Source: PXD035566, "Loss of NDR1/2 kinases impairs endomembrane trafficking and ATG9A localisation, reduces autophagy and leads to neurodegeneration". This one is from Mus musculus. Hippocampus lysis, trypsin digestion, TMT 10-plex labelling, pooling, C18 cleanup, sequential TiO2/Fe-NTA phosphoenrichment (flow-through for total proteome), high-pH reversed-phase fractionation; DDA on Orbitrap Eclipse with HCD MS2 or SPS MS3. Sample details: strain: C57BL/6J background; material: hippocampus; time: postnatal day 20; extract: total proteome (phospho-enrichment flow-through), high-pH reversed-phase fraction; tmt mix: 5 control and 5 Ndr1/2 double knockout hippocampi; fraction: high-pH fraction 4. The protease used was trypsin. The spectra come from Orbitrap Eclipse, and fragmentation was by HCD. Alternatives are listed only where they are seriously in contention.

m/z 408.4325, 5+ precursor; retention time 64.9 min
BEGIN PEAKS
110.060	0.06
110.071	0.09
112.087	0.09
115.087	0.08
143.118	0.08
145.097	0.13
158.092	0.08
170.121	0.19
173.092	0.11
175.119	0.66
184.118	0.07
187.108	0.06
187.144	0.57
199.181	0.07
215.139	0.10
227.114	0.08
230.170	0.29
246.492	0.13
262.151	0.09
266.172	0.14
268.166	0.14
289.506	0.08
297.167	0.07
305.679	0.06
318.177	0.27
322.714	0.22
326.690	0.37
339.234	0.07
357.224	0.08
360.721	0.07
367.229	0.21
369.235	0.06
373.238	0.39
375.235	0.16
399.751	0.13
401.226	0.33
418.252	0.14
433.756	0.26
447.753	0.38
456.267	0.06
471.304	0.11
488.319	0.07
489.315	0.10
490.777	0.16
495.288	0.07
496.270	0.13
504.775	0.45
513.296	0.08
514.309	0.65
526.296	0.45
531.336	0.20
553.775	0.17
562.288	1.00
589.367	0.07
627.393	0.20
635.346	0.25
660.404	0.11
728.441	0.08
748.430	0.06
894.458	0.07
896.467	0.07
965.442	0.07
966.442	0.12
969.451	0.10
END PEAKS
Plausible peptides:
1. [TMT6plex]-HERIENDVATILSRR | 99%
Modified residues: a TMT 6/10/11-plex tag on the N-terminus | Chemical formula: C83[13C]4H149N28[15N]O27 | Precursor error: -1.0 ppm | Intensity explained: 70% | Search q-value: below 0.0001 | Source protein: Actin-binding protein WASF1 (Wasf1, Q8R5H6) | Species: Mus musculus
Fragment ions:
- b7++, 562.288
- y1, 175.119
- y4-NH3, 514.309
- int. TI-CO, 187.144
- b6++, 504.775
- y6++, 373.238
- b5++, 447.753
- b3++, 326.690
- y3-NH3, 401.226
- whole tag, 230.170
- b3-NH3++, 318.177
- b3-NH3, 635.346
- y5++, 322.714
- b1, 367.229
- y5-NH3, 627.393
- y4, 531.336
- b7-NH3++, 553.775
- y4++, 266.172
- y3, 418.252
- b2, 496.270
- y7-H2O++, 399.751
- int. AT-CO, 145.097
- int. AT, 173.092
- int. TI, 215.139
- immonium R-NH3, 112.087
- immonium H, 110.071
- y1-NH3, 158.092
- int. LSR, 357.224
- y6-NH3, 728.441
- b1++, 184.118
- a1, 339.234
- b4-NH3, 748.430